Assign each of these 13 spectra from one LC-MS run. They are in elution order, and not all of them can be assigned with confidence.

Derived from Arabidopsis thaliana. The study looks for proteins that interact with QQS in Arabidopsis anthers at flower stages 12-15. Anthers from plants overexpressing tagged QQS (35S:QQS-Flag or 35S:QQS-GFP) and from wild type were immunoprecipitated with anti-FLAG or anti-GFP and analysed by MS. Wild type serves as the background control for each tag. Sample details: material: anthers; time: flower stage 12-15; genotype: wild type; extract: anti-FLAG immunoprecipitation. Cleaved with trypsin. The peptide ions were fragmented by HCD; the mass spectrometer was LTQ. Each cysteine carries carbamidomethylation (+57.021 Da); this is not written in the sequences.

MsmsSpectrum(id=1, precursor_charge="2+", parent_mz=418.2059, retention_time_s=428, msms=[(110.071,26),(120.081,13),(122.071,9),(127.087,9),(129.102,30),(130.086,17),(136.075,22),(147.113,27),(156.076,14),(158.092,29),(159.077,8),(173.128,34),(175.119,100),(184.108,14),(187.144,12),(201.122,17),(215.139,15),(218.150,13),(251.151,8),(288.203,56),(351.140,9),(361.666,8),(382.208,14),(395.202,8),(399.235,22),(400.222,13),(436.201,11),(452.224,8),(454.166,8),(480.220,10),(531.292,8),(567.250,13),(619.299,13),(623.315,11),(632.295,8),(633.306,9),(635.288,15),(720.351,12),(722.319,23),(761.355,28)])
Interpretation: LSGGDHIH
Confidence: 95%
Other possibilities: none
Elemental formula: C35H54N12O12; Matched intensity: 22%; Backbone bonds with an ion: 4 of 7; Precursor neutral mass: 834.397 Da; Cleavage: one end was not made by the enzyme
Peak identities: 173.128 a_2 | 110.071 imm(H) | 722.319 y_7 | 201.122 b_2 | 635.288 y_6 | 156.076 y_1 | 567.250 b_6 | 251.151 y_2-H2O | 361.666 y_7 2+

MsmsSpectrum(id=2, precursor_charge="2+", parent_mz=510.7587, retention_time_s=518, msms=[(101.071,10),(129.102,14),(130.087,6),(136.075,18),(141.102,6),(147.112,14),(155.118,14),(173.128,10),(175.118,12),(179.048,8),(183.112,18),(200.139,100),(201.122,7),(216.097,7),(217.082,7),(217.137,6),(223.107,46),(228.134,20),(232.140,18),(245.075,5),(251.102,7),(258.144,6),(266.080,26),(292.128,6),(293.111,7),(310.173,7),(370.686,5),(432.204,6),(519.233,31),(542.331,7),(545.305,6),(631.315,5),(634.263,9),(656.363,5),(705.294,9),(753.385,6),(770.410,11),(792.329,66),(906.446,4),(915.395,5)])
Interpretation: SYNNGPIQK
Confidence: 90%
Other possibilities: none
Elemental formula: C44H69N13O15; Matched intensity: 26%; Backbone bonds with an ion: 4 of 8; Precursor neutral mass: 1019.503 Da; Cleavage: one end was not made by the enzyme
Peak identities: 223.107 a_2 | 136.075 imm(Y) | 129.102 y_1-H2O | 147.112 y_1 | 770.410 y_7 | 101.071 imm(Q) | 251.102 b_2 | 542.331 y_5 | 753.385 y_7-NH3 | 130.087 y_1-NH3 | 258.144 y_2-NH3 | 656.363 y_6

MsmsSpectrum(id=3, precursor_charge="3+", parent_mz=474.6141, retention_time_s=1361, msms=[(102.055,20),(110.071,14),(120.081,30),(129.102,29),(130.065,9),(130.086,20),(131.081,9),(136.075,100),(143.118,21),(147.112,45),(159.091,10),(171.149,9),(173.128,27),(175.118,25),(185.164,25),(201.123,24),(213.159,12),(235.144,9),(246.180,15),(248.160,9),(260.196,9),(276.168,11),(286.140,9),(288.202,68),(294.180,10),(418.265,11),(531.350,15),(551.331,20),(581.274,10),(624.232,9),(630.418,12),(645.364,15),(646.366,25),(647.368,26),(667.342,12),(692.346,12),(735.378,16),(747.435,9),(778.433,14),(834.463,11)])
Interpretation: LQHANGAVVLATVK as its M+1 isotope
Confidence: 90%
Other possibilities: none
Elemental formula: C63H109N19O18; Matched intensity: 27%; Backbone bonds with an ion: 6 of 13; Precursor neutral mass: 1420.820 Da (M+1 peak)
Peak identities: 147.112 y_1 | 129.102 y_1-H2O | 201.123 y_4-NH3 2+ | 130.086 y_1-NH3 | 531.350 y_5 | 246.180 y_2 | 645.364 y_13-H2O 2+ | 110.071 imm(H) | 630.418 y_6 | 692.346 b_7 | 418.265 y_4

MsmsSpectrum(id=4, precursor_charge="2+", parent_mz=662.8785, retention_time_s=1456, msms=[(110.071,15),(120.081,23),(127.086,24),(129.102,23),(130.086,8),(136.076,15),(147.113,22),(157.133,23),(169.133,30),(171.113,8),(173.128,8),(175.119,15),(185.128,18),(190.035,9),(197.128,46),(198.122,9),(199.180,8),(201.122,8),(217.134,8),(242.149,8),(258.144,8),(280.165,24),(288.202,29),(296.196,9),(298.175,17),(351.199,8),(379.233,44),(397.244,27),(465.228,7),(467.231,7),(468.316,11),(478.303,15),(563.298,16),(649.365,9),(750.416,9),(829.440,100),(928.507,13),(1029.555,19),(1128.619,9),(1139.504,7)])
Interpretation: VPVTVPAPVSSSGK
Confidence: 90%
Other possibilities: none
Elemental formula: C59H101N15O19; Matched intensity: 60%; Backbone bonds with an ion: 6 of 13; Precursor neutral mass: 1323.742 Da
Peak identities: 829.440 y_9 | 197.128 b_2 | 379.233 b_4-H2O | 169.133 a_2 | 397.244 b_4 | 280.165 internal PVT-H2O | 129.102 y_1-H2O | 147.113 y_1 | 1029.555 y_11 | 298.175 internal PVT | 478.303 b_5-H2O | 928.507 y_10 | 296.196 b_3 | 1128.619 y_12 | 130.086 y_1-NH3 | 201.122 internal VT | 173.128 internal VT-CO | 465.228 y_5

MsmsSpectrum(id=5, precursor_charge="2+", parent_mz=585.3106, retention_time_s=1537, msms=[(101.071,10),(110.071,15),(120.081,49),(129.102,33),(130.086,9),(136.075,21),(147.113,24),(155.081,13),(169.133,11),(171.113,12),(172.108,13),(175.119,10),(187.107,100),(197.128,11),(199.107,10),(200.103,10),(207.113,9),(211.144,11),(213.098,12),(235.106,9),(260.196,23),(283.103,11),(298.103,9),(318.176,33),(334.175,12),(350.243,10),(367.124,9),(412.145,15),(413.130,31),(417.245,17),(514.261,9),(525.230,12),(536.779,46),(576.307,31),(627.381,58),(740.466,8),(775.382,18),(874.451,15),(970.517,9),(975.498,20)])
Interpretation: QADDLPLVGNK
Confidence: 99%
Other possibilities: none
Elemental formula: C50H84N14O18; Matched intensity: 41%; Backbone bonds with an ion: 6 of 10; Precursor neutral mass: 1168.607 Da; Cleavage: one end was not made by the enzyme
Peak identities: 627.381 y_6 | 318.176 y_3 | 129.102 y_1-H2O | 576.307 p-H2O 2+ | 413.130 b_4-NH3 | 147.113 y_1 | 417.245 y_4 | 412.145 b_4-H2O | 172.108 a_2 | 525.230 b_5-H2O | 200.103 b_2 | 101.071 a_1 | 130.086 y_1-NH3 | 298.103 b_3-NH3 | 970.517 y_9 | 740.466 y_7

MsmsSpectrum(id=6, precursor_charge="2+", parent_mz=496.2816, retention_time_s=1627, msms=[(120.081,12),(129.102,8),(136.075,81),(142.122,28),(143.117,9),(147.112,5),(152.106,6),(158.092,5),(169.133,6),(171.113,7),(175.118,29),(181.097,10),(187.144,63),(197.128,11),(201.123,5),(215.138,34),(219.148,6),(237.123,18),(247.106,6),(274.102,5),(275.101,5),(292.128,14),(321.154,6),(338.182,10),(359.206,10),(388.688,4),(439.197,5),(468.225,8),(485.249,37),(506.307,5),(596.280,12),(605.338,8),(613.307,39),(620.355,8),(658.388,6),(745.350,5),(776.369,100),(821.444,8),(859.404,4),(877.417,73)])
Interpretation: VAYAEGLIR
Confidence: 50%
Other possibilities: other, probability 50%
Precursor neutral mass: 990.549 Da
Peak identities: 136.075 imm(Y) | 175.118 y_1 | 143.117 a_2 | 821.444 y_7 | 171.113 b_2 | 658.388 y_6 | 158.092 y_1-NH3

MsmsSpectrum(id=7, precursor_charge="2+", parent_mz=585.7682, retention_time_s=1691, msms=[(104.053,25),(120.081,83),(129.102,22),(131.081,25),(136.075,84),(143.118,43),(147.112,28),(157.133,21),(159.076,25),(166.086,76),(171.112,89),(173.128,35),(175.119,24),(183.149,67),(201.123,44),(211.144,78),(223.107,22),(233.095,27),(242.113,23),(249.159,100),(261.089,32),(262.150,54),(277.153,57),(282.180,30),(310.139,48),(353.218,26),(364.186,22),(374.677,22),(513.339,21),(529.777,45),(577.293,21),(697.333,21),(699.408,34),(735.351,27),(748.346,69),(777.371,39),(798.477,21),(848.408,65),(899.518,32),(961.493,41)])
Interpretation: SATYPMDMVR
Confidence: 55%
Other possibilities: other, probability 45%
Precursor neutral mass: 1169.522 Da
Peak identities: 136.075 imm(Y) | 748.346 y_6 | 159.076 b_2 | 131.081 a_2 | 104.053 imm(M) | 175.119 y_1 | 242.113 b_3-H2O | 374.677 y_6 2+

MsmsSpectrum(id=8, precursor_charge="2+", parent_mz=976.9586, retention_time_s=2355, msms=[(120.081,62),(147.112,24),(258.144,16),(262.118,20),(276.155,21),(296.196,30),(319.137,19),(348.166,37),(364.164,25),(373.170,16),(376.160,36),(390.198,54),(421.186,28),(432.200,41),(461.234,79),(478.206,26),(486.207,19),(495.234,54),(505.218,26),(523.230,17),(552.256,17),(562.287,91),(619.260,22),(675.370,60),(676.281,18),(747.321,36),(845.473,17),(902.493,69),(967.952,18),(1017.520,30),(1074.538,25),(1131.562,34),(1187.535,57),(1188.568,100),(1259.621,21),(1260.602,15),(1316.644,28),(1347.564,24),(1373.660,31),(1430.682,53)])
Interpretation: VTLAGYCPVSDDLEPCR as its M+1 isotope
Confidence: 60%
Other possibilities: other, probability 40%
Precursor neutral mass: 1951.903 Da (M+1 peak)
Peak identities: 1187.535 y_10 | 432.200 y_3 | 1373.660 b_13-H2O | 296.196 b_3-H2O | 1347.564 y_11 | 967.952 p-NH3 2+

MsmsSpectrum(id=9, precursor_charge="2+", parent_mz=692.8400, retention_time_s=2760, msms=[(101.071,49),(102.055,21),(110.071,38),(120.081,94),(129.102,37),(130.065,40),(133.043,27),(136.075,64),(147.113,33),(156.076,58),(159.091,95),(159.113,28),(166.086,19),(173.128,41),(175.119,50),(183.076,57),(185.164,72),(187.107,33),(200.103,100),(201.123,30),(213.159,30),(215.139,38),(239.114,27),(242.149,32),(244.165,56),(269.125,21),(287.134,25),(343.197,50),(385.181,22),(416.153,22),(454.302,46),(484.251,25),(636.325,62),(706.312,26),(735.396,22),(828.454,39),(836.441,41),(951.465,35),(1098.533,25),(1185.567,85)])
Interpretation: AQSFDTVGWFAR
Confidence: 99%
Other possibilities: none
Elemental formula: C64H89N17O18; Matched intensity: 49%; Backbone bonds with an ion: 7 of 11; Precursor neutral mass: 1383.665 Da; Cleavage: one end was not made by the enzyme
Peak identities: 200.103 b_2 | 159.091 imm(W) | 120.081 imm(F) | 1185.567 y_10 | 636.325 y_5 | 183.076 b_2-NH3 | 175.119 y_1 | 101.071 imm(Q) | 836.441 y_7 | 173.128 internal TV-CO | 951.465 y_8 | 201.123 internal TV | 1098.533 y_9 | 287.134 b_3 | 735.396 y_6 | 269.125 b_3-H2O

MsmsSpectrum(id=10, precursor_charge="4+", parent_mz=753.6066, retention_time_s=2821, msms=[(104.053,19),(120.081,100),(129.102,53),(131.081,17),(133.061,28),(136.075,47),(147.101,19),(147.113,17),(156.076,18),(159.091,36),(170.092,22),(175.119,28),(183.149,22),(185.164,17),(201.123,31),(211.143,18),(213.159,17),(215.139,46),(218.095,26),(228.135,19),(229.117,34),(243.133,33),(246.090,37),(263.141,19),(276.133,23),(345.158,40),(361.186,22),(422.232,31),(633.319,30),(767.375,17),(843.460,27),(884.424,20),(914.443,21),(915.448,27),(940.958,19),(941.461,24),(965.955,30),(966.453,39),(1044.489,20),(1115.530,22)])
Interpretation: LDM[Oxidation]DYVDVLYCHRPDASTPIEETVR as its M+1 isotope
Confidence: 90%
Other possibilities: none
Elemental formula: C129H200N34O45S2; Matched intensity: 30%; Backbone bonds with an ion: 6 of 24; Precursor neutral mass: 3010.397 Da (M+1 peak)
Peak identities: 136.075 imm(Y) | 966.453 y_16 2+ isotope | 229.117 b_2 | 201.123 a_2 | 422.232 y_7 2+ | 633.319 y_5 | 965.955 y_16 2+ | 175.119 y_1 | 843.460 y_7 | 884.424 y_15 2+ | 104.053 imm(M)

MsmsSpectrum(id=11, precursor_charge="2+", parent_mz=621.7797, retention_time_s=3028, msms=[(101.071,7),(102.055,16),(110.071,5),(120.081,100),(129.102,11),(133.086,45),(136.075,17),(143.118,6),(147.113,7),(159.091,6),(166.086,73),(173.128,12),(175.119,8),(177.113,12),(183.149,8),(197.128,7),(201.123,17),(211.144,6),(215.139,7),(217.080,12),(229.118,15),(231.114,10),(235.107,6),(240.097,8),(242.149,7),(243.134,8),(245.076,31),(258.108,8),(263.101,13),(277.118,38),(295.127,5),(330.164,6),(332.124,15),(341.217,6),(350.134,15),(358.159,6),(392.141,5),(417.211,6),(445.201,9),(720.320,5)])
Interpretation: FDSLEQLDEF
Confidence: 99%
Other possibilities: none
Elemental formula: C56H79N11O21; Matched intensity: 72%; Backbone bonds with an ion: 5 of 9; Precursor neutral mass: 1241.545 Da; Cleavage: one end was not made by the enzyme
Peak identities: 120.081 imm(F) | 166.086 y_1 | 277.118 y_2-H2O | 245.076 internal DE | 201.123 internal SL | 102.055 imm(E) | 229.118 internal LD | 350.134 b_3 | 332.124 b_3-H2O | 263.101 b_2 | 217.080 internal DE-CO | 173.128 internal SL-CO | 258.108 internal EQ | 240.097 internal EQ-H2O | 243.134 internal LE | 101.071 imm(Q) | 215.139 internal LE-CO | 242.149 internal QL | 330.164 internal SLE | 358.159 internal LDE | 235.107 a_2 | 392.141 y_3-H2O | 295.127 y_2 | 720.320 b_6

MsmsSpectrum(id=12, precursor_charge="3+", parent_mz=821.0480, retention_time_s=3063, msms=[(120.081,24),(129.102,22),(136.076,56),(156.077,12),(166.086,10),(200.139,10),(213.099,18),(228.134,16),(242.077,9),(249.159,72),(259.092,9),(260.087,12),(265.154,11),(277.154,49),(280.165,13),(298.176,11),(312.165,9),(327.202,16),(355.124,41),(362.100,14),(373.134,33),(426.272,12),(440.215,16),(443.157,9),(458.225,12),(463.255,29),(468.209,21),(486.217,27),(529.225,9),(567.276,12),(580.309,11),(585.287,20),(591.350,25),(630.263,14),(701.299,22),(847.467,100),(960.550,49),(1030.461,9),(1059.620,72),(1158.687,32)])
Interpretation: DSGLQTGDPAGFTLADTLACGTVGH
Confidence: 90%
Other possibilities: none
Elemental formula: C103H161N29O39S; Matched intensity: 15%; Backbone bonds with an ion: 8 of 24; Precursor neutral mass: 2460.122 Da; Cleavage: one end was not made by the enzyme
Peak identities: 120.081 imm(F) | 701.299 y_7 | 213.099 y_2 | 630.263 y_6 | 458.225 y_9 2+ | 260.087 b_3 | 156.077 y_1 | 242.077 b_3-H2O | 312.165 y_3 | 1030.461 y_10

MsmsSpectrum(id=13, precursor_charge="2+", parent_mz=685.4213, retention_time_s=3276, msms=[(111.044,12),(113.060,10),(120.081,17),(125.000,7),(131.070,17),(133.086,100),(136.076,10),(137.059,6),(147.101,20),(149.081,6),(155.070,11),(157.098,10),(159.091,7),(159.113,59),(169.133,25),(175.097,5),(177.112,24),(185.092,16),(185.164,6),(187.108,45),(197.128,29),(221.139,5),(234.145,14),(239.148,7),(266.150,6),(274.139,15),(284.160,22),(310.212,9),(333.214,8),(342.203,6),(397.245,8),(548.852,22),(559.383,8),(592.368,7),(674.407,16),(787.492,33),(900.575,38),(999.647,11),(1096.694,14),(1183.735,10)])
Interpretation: SVSPVILDLLVSK
Confidence: 99%
Other possibilities: none
Elemental formula: C63H112N14O19; Matched intensity: 61%; Backbone bonds with an ion: 9 of 12; Precursor neutral mass: 1368.828 Da; Cleavage: one end was not made by the enzyme
Peak identities: 159.113 a_2 | 187.108 b_2 | 900.575 y_8 | 787.492 y_7 | 197.128 internal PV | 169.133 internal PV-CO | 548.852 y_10 2+ | 284.160 internal VSP | 674.407 y_6 | 185.092 internal SP | 274.139 b_3 | 234.145 y_2 | 1096.694 y_10 | 999.647 y_9 | 1183.735 y_11 | 157.098 internal SP-CO | 310.212 internal PVI | 397.245 internal SPVI | 559.383 y_5 | 333.214 y_3 | 592.368 y_11 2+ | 342.203 internal ILD | 266.150 internal VSP-H2O